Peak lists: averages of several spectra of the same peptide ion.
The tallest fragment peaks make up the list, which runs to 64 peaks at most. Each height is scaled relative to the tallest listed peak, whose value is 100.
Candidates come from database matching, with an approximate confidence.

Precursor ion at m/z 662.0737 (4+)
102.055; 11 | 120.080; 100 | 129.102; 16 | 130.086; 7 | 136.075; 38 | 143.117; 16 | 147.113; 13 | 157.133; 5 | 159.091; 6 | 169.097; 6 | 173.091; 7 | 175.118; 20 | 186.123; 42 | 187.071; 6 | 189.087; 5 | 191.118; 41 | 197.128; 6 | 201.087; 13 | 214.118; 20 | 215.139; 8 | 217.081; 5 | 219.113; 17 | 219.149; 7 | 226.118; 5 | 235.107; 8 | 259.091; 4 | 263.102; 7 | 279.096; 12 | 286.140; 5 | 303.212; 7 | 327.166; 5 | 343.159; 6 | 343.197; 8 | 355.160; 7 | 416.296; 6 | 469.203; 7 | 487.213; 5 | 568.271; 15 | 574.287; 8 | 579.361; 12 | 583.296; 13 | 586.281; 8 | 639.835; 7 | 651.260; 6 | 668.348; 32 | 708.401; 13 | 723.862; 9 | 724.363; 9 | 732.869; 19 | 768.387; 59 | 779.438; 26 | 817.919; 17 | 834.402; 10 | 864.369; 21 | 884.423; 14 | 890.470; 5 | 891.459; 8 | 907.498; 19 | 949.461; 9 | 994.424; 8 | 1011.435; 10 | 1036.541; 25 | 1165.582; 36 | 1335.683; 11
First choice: NVEGSVYDFVAEGIEEQAEYLKR
Reliability: 0.99
PTMs: none; Formula: C117H177N29O41; Matched intensity: 75%; Bonds covered: 19 of 22; Source protein: ATP-binding protein Uup (uup, P43672); Protein positions: 78-100; Order not shown by the fragments: N1-V2, G4-S5, Y7-D8
Fragment matches: 120.080 imm(F) | 768.387 y13++ | 186.123 a2 | 136.075 imm(Y) | 1165.582 y9 | 668.348 y11++ | 779.438 y6 | 1036.541 y8 | 864.369 b8 | 175.118 y1 | 214.118 b2 | 732.869 y12++ | 907.498 y7 | 817.919 y14++ | 568.271 b6-H2O | 583.296 y9++ | 201.087 int(AE) | 708.401 y5 | 579.361 y4 | 279.096 int(YD) | 102.055 imm(E) | 1335.683 y11 | 1011.435 b9 | 724.363 y12-H2O++ iso1 | 723.862 y12-H2O++ | 891.459 y15++ | 574.287 y9-H2O++ | 235.107 int(DF-CO) | 586.281 b6 | 639.835 y10++ | 469.203 b5-H2O | 173.091 int(AE-CO) | 303.212 y2 | 263.102 int(DF) | 343.159 b3 | 187.071 int(EG) | 416.296 y3 | 286.140 int(VEG) | 890.470 y7-NH3 | 487.213 b5 | 259.091 int(EE)

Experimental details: This one is from Escherichia coli. Ions fragmented via HCD.